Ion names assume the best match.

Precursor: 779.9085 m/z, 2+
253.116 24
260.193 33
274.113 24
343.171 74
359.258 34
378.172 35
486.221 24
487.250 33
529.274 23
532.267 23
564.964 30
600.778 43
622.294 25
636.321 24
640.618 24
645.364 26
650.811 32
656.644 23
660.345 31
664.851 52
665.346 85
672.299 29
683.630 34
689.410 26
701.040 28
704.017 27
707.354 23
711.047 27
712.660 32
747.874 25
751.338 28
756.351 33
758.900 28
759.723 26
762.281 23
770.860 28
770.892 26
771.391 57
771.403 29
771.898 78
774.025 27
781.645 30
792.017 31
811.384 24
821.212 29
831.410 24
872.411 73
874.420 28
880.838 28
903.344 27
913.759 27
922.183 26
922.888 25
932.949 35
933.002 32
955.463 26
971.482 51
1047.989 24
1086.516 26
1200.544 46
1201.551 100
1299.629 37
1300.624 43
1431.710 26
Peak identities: y2+ at 260.193; b3+ at 343.171; y3+ at 359.258; b7-H2O++ at 378.172; b11++ at 600.778; b6+ at 672.299; precursor-H2O++ at 770.892; precursor-NH3++ at 771.391; precursor-NH3++ M+1 at 771.898; b8+ at 872.411; b9+ at 971.482; b11+ at 1200.544; b12+ at 1299.629; b12+ M+1 at 1300.624
Peptide matches:
#1 RADEAETVVNDVIK 0.90
Elemental formula: C65H111N19O25 | Mass error: +1.7 ppm | Share of listed intensity explained: 30% | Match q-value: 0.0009 | Protein's organism: Candidatus Lokiarchaeum | Precursor neutral mass: 1557.802 Da | Order not fixed by the main ion series: R1-D3, E4-E6, T7-V8, N10-D11, I13-K14

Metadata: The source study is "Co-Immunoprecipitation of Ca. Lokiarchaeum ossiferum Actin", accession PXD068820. The sample derives from Candidatus Lokiarchaeum ossiferum. Recorded for this sample: material: formaldehyde-crosslinked cell lysate; treatment: IgG beads (control); extract: immunoprecipitation, on-bead digest. Digest: trypsin. MS used: timsTOF HT.